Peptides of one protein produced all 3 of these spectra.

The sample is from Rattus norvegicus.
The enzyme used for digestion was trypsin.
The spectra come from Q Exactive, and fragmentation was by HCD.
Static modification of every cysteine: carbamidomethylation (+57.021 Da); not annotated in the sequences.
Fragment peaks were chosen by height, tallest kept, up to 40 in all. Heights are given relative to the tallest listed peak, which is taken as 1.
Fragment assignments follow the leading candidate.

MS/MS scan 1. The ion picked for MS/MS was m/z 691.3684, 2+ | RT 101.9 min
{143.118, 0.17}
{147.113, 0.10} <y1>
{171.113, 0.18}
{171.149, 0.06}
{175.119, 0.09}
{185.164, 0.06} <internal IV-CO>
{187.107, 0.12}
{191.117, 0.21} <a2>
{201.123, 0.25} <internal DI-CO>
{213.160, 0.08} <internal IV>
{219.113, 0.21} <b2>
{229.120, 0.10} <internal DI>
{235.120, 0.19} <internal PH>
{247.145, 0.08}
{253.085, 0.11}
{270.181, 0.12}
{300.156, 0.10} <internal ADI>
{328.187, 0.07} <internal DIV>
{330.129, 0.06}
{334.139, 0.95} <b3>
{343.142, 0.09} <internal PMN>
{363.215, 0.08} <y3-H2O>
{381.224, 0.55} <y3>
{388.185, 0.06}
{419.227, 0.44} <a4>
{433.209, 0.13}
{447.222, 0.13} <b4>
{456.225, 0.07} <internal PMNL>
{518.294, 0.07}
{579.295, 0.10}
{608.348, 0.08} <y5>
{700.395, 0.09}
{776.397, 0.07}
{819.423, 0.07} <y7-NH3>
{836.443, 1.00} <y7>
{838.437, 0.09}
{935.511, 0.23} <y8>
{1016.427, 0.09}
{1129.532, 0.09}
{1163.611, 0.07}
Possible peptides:
* FADIVPMNLPHK [secure]

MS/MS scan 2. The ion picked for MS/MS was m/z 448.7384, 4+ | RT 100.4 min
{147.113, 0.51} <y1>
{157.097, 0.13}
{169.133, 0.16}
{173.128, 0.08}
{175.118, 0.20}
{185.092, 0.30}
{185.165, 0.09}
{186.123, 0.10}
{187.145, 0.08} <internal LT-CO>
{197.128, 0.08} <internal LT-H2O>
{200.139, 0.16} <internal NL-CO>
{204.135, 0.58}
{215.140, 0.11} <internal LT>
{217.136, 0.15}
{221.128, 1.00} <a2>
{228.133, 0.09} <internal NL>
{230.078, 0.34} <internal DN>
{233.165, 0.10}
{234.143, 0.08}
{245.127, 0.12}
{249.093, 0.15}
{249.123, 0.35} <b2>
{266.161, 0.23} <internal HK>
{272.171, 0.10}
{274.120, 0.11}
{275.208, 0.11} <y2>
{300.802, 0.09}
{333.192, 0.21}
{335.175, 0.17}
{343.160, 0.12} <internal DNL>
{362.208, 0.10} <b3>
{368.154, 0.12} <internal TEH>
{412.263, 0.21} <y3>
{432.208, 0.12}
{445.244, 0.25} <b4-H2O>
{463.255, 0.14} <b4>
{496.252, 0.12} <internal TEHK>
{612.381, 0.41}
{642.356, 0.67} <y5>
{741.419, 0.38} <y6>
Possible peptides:
* TFLTM[Oxidation]VDNLVTEHKK [secure]

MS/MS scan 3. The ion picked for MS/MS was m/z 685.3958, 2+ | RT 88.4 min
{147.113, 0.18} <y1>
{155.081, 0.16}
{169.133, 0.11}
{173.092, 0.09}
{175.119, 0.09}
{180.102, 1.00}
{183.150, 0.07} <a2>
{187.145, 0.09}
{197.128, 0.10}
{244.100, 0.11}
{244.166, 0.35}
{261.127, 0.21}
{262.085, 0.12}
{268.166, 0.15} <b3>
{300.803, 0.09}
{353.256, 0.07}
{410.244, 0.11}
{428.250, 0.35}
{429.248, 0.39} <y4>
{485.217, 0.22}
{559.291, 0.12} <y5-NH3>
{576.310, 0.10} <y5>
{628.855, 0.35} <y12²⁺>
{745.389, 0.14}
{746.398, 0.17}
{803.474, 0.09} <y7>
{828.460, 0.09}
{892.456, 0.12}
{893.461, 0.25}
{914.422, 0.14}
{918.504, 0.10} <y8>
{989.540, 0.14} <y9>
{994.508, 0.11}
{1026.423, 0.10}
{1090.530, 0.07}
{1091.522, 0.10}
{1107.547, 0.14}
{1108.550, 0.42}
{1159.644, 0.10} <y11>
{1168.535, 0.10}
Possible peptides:
* IPGLADKVFPGQK [secure]
Likely co-fragmented peptide: IM[Oxidation]NTFSVMPSPK (2+, m/z 684.34): y2 244.166, b2 261.127, y4 428.250, y7 745.389, y8 892.456, y10 1107.547

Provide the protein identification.
Cytochrome P450 2D3 (Cyp2d3, P12938).

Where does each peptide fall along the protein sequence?
IPGLADKVFPGQK (236-248), TFLTMVDNLVTEHKK (249-263), FADIVPMNLPHK (369-380).

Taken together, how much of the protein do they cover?
They cover 40 of 500 residues (8%).